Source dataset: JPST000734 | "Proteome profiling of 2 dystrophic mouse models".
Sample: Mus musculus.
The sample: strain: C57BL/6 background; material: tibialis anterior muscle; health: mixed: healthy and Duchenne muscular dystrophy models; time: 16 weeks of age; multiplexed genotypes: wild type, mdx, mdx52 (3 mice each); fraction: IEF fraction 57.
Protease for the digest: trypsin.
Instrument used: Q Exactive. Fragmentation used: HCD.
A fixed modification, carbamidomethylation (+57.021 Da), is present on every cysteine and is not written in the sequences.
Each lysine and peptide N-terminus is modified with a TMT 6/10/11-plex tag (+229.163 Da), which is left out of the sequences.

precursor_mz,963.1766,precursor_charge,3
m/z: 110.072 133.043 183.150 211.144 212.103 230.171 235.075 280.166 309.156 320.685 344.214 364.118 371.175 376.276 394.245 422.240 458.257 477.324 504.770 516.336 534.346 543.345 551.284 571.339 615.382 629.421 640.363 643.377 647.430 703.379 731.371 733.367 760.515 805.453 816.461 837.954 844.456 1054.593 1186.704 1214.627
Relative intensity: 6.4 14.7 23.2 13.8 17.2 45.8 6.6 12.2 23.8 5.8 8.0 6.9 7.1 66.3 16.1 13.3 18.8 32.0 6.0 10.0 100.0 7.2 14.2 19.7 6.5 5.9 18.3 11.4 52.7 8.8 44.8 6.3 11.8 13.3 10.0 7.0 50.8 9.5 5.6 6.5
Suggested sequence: NNLCLPICPPNIESM[Oxidation]EILGTK (confidence 0.99)
Modifications: oxidation on M15 | Mass error: +0.7 ppm | Intensity explained: 85% | Source protein: Lymphocyte antigen 6A-2/6E-1 (Ly6a, P05533) | Residues whose order the peaks leave open: P6-I7, P9-E16
Marked peaks: 534.35 is y(3); 376.28 is y(1); 647.43 is y(4); 844.46 is b(5); 230.17 is tag ion; 731.37 is b(4); 477.32 is y(2); 309.16 is internal PPN; 183.15 is internal LP-CO; 571.34 is b(3); 458.26 is b(2); 212.10 is internal PN; 133.04 is immonium C(cam); 551.28 is internal PPNIE; 211.14 is internal LP; 422.24 is internal PPNI; 760.52 is y(5); 816.46 is a(5); 516.34 is y(3)-H2O; 1054.59 is b(7); 703.38 is a(4); 344.21 is b(1); 543.35 is a(3); 371.18 is internal CLP; 364.12 is internal ESM[Oxidation]; 235.08 is internal SM[Oxidation]; 1214.63 is b(8); 629.42 is y(4)-H2O